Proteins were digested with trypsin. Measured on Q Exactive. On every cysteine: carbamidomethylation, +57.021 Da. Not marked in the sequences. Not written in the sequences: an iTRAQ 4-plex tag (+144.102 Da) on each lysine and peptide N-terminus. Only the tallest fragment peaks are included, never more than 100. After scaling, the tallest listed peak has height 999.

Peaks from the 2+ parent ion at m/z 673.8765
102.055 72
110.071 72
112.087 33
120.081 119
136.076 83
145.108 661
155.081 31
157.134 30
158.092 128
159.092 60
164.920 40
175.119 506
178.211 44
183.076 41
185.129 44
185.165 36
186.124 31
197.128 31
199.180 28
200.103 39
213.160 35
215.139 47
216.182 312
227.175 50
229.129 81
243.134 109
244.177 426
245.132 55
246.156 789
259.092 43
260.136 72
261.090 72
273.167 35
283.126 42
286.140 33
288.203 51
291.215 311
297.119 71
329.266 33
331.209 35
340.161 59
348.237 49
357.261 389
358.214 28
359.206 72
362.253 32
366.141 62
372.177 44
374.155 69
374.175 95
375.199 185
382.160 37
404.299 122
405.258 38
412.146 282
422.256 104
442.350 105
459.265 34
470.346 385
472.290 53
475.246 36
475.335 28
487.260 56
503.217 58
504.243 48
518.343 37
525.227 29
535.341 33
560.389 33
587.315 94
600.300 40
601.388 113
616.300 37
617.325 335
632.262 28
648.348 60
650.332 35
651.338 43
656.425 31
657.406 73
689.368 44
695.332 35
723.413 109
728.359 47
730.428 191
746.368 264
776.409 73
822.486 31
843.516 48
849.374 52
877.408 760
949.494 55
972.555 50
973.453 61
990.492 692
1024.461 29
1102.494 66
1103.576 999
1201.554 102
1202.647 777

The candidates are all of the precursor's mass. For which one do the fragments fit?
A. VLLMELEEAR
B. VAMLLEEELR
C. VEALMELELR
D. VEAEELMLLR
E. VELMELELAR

Pick A, VLLMELEEAR. Matching b and y ions: 16 for A, 4 for B, 4 for C, 4 for D and 4 for E.

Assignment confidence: firm, 99%
Marked peaks: Imm-E (102.055), Imm-R-NH3 (112.087), tag ion (145.108), y1-NH3+ (158.092), y1+ (175.119), internal LL-CO (199.180), internal EL-CO (215.139), a1+ (216.182), internal LL (227.175), y2-NH3+ (229.129), internal EL (243.134), b1+ (244.177), internal LM (245.132), y2+ (246.156), internal EE (259.092), internal ME (261.090), a2+ (329.266), b2+ (357.261), internal LLM (358.214), internal ELE (372.177), internal LME (374.175), y3+ (375.199), a3+ (442.350), b3+ (470.346), internal LLME (487.260), internal MELE (503.217), y4+ (504.243), y5-NH3+ (600.300), b4+ (601.388), y5+ (617.325), y6-H2O+ (728.359), b5+ (730.428), y6+ (746.368), b6+ (843.516), y7+ (877.408), b7+ (972.555), y8+ (990.492), y9+ (1103.576)